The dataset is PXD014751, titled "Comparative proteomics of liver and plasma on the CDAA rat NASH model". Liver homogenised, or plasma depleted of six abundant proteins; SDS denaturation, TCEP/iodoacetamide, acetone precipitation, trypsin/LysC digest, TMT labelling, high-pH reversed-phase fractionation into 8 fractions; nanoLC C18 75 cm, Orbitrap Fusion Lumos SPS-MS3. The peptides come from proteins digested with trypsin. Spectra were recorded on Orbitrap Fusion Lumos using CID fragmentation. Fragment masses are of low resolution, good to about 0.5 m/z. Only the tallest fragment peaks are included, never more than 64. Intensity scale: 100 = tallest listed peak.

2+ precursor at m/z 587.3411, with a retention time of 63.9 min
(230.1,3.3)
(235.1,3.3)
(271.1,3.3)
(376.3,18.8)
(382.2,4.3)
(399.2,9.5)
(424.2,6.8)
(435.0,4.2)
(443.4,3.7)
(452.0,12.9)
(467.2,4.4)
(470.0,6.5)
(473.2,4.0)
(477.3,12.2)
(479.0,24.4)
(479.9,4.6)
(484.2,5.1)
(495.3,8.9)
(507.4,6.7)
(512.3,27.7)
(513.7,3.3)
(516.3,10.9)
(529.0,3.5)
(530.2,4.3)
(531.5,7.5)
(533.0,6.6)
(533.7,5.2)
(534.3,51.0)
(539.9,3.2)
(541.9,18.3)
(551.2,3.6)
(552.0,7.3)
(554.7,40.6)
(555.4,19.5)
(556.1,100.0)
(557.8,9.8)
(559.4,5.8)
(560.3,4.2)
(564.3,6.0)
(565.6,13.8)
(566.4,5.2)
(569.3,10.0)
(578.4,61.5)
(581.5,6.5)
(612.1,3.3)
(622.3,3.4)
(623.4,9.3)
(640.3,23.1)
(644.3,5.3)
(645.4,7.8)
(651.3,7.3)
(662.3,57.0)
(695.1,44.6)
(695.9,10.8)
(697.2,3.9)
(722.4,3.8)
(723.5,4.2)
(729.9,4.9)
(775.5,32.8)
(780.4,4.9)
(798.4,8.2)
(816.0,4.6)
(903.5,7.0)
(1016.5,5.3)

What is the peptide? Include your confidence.
#1 AAGAQIQGTK(+229.16) [99%]

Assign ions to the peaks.
578.4 is p-H2O^2+ | 662.3 is y4 | 534.3 is y3 | 775.5 is y5 | 512.3 is b6 | 640.3 is b7 | 376.3 is y1 | 477.3 is y2 | 516.3 is y3-H2O or y8^2+ | 399.2 is b5 | 623.4 is b7-NH3 | 495.3 is b6-NH3 | 798.4 is b9 | 645.4 is y4-NH3 | 903.5 is y6 | 484.2 is a6 | 780.4 is b9-H2O | 382.2 is b5-NH3 | 622.3 is b7-H2O | 271.1 is b4

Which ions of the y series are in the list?
y1, y2, y3, y4, y5 and y6.

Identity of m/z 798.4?
The m/z 798.4 peak is b9, meaning the first 9 residues (AAGAQIQGT), charge 1+.

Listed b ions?
b4, b5, b6, b7 and b9.